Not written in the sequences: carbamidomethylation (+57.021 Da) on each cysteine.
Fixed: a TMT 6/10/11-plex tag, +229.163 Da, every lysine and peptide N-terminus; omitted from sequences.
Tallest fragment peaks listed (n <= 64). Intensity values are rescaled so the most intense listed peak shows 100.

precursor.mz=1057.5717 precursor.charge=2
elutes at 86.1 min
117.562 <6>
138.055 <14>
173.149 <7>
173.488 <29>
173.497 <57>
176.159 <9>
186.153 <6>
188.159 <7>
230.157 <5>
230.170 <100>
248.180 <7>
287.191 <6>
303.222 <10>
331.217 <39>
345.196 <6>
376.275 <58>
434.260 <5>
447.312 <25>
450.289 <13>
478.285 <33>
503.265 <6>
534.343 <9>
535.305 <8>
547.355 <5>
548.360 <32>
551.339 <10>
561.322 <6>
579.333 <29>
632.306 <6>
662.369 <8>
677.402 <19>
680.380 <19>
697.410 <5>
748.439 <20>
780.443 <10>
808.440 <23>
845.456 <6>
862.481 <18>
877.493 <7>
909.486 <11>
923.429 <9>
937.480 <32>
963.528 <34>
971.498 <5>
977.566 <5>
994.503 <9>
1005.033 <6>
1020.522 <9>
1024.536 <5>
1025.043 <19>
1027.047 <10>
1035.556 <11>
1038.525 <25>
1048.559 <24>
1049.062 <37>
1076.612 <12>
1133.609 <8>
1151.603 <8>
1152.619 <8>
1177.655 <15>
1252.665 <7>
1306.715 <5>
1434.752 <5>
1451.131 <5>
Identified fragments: 230.170 -> whole tag, 303.222 -> a1, 331.217 -> b1, 376.275 -> y1, 447.312 -> y2, 450.289 -> a2, 478.285 -> b2, 548.360 -> y3, 551.339 -> a3, 561.322 -> b3-H2O, 579.333 -> b3, 662.369 -> b4-H2O, 677.402 -> y4, 680.380 -> b4, 748.439 -> y5, 780.443 -> a5, 808.440 -> b5, 845.456 -> y6-NH3, 862.481 -> y6, 909.486 -> a6, 937.480 -> b6, 963.528 -> y7, 1020.522 -> b7-H2O, 1038.525 -> b7, 1048.559 -> prec-H2O^2, 1049.062 -> prec-NH3^2, 1076.612 -> y8, 1133.609 -> b8-H2O, 1151.603 -> b8, 1177.655 -> y9, 1252.665 -> b9, 1434.752 -> y11
ID: TFTTQETITNAETAK, probability 0.99
PTMs: only the fixed ones; Chemical formula: C86[13C]8H154N20[15N]2O32; Monoisotopic mass: 2113.1309 Da; Error: -1.0 ppm; Cleavages seen: 14 of 14

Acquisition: organism=Sus scrofa domesticus. Protease: trypsin. Run on Orbitrap Fusion, fragmented with HCD.